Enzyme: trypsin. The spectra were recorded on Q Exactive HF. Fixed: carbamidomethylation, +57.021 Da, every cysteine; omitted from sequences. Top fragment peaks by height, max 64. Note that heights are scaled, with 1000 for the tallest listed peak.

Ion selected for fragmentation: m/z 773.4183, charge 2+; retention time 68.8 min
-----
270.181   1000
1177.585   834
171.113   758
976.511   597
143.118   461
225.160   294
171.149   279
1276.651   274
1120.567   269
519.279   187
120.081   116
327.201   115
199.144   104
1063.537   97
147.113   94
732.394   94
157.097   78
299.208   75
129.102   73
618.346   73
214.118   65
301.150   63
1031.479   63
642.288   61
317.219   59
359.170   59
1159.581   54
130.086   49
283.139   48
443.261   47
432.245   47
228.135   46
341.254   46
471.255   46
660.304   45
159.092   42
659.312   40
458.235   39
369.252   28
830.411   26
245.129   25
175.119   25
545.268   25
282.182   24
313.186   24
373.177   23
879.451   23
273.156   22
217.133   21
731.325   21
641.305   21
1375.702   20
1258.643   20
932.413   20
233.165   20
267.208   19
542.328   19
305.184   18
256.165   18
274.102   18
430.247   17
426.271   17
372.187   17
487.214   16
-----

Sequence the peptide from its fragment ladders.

The precursor, m/z 773.4183 with charge state 2+, has neutral mass 1544.822 Da.

y ladder from the C-terminus, baseline water + proton = 19.018:
y1 147.113: +128.095 = K
y3 317.219: +170.106 = maybe A + V, or G + L/I; order not shown
y4 432.245: +115.026 = D
y5 519.279: +87.034 = S
y6 618.346: +99.067 = V
y7 732.394: +114.048 = N
y8 879.451: +147.057 = F
y9 976.511: +97.060 = P
y10 1063.537: +87.026 = S
y11 1120.567: +57.030 = G
y12 1177.585: +57.018 = G
y13 1276.651: +99.066 = V
y14 1375.702: +99.051 = V
Interval from the last y ion to the full peptide (MH+): 170.13 = residues left unassigned

b ladder (N-terminus first), start = proton (1.007):
b2 171.113: +170.106 = maybe A + V, or G + L/I; order not shown
b3 270.181: +99.068 = V
b4 369.252: +99.071 = V
b5 426.271: +57.019 = G

The steps fix <gap 170.106>VVGGSPFNVSD<gap 170.106>K, where a mass stands for residues that they leave open.

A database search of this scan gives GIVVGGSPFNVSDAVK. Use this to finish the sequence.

Gap 170.106 -> GI (170.106)
Gap 170.106 -> AV (170.106)
Calculated mass 1544.820 Da; observed 1544.822 Da.

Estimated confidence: very strong
Identified fragments:
120.08	Imm-F
129.10	y1-H2O+
130.09	y1-NH3+
143.12	a2+
147.11	y1+
157.10	int(VG)
171.11	b2+
171.15	int(VV-CO)
199.14	int(VV)
214.12	int(NV)
217.13	int(PF-CO)
245.13	int(PF)
256.17	int(VVG)
270.18	b3+
274.10	int(SDA)
283.14	int(NVS-H2O)
299.21	y3-H2O+
301.15	int(NVS)
313.19	int(VVGG)
317.22	y3+
341.25	a4+
359.17	int(PFN)
369.25	b4+
426.27	b5+
432.25	y4+
519.28	y5+
618.35	y6+
660.30	int(PFNVSD)
732.39	y7+
879.45	y8+
976.51	y9+
1063.54	y10+
1120.57	y11+
1159.58	y12-H2O+
1177.59	y12+
1258.64	y13-H2O+
1276.65	y13+
1375.70	y14+